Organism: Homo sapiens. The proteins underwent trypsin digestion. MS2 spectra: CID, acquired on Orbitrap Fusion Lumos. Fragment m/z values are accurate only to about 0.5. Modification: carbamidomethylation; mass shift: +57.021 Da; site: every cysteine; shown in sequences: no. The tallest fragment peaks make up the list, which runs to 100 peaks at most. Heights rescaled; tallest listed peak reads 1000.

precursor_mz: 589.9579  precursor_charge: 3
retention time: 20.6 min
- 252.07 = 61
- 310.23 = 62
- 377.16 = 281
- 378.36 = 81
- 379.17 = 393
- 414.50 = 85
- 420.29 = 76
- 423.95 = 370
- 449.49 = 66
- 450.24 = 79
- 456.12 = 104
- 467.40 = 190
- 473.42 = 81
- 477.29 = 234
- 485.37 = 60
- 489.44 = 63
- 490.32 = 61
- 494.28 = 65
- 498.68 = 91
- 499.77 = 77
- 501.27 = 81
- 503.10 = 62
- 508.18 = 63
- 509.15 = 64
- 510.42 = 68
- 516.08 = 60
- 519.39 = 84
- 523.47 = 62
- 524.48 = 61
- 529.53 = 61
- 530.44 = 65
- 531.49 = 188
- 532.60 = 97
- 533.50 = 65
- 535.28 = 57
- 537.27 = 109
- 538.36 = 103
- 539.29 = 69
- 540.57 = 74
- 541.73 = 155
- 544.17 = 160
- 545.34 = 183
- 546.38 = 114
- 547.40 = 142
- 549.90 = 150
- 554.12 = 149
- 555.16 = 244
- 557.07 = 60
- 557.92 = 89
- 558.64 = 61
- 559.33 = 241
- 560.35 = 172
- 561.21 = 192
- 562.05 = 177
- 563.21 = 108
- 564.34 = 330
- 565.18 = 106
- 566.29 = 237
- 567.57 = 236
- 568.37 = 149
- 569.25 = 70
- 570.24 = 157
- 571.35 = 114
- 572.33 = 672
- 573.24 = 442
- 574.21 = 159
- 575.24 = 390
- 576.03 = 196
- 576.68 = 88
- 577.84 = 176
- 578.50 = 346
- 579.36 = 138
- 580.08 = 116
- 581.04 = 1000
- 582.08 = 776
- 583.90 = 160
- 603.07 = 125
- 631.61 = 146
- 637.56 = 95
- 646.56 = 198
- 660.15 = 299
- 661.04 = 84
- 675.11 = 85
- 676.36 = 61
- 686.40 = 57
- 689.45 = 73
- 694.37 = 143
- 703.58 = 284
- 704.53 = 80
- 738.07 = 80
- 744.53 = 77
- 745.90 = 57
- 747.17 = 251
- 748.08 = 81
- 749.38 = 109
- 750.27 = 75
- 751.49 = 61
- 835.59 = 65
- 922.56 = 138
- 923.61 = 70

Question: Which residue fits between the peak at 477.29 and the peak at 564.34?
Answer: Gap of 87.05 observed, consistent with residue mass 87.03 for serine (S).

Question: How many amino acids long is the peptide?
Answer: Number of residues: 20.

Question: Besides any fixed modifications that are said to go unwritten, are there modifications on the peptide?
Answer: Nope.

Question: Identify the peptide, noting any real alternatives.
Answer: AGFSSGSLKSPGGASGGSTR
Confidence: confident, 99%
Alternatives: none close

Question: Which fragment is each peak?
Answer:
y4: 420.29
y10(2+): 423.95
b5: 450.24
y11(2+): 467.40
y5: 477.29
b11(2+): 510.42
y12(2+): 531.49
y6: 564.34
y6+i: 565.18
b13(2+): 567.57
b14(2+): 603.07
y14(2+): 631.61
b15(2+): 646.56
y15(2+): 660.15
b16(2+): 675.11
y16(2+) or b17(2+): 703.58
y17(2+) or b18(2+): 747.17
y9: 749.38
b9: 835.59
b10: 922.56
b10+i: 923.61

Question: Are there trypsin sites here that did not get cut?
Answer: Uncut after K9; total 1.

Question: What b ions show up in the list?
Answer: b5, b9, b10, b11, b13, b14, b15 and b16.

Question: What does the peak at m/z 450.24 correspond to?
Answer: The ion at m/z 450.24 is b5, corresponding to the first 5 residues (AGFSS), charge 1+.

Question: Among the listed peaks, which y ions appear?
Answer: y4, y5, y6, y9, y10, y11, y12, y14 and y15.